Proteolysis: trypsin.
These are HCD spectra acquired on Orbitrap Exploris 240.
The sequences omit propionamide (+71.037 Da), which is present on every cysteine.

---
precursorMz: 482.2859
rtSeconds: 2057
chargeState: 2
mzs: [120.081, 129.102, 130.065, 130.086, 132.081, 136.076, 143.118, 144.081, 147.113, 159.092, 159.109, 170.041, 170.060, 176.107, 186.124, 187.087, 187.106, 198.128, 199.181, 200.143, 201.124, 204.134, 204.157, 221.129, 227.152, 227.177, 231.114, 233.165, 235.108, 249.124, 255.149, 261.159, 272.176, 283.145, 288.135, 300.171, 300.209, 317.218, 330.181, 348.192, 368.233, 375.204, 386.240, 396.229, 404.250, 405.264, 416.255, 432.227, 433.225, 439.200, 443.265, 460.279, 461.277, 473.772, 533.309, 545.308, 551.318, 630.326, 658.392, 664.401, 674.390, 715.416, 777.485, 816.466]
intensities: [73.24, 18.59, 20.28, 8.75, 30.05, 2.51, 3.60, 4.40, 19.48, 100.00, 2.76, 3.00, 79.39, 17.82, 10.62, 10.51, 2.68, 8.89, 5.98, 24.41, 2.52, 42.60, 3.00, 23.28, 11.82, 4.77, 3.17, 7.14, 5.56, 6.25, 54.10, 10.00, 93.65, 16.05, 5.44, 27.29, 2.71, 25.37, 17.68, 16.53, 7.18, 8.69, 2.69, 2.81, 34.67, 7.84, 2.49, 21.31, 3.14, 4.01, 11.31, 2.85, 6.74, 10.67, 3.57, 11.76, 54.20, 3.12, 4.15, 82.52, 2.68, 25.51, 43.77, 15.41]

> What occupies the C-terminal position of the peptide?
Lysine (K)

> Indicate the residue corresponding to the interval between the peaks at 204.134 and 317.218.
Peak-to-peak difference 113.084; matches leucine or isoleucine (L/I), residue mass 113.084.

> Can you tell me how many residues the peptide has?
8 amino acid residues.

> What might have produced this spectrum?
WLIFSLGK - 0.99

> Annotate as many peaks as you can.
* 120.08 = imm(F)
* 129.10 = y(1)-H2O
* 130.09 = y(1)-NH3
* 147.11 = y(1)
* 159.09 = imm(W)
* 186.12 = y(2)-H2O
* 187.11 = y(2)-NH3
* 199.18 = LI-CO internal
* 201.12 = SL internal
* 204.13 = y(2)
* 227.18 = LI internal
* 233.17 = IF-CO internal
* 235.11 = FS internal
* 261.16 = IF internal
* 272.18 = a(2)
* 300.17 = b(2)
* 317.22 = y(3)
* 330.18 = IFS-H2O internal
* 348.19 = IFS internal
* 386.24 = y(4)-H2O
* 404.25 = y(4)
* 461.28 = LIFS internal
* 473.77 = precursor-NH3²⁺
* 533.31 = y(5)-H2O
* 551.32 = y(5)
* 664.40 = y(6)
* 777.49 = y(7)

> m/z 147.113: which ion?
The signal at m/z 147.113 corresponds to y(1), namely the last residue (K), charge 1+.

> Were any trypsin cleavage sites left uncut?
There are none.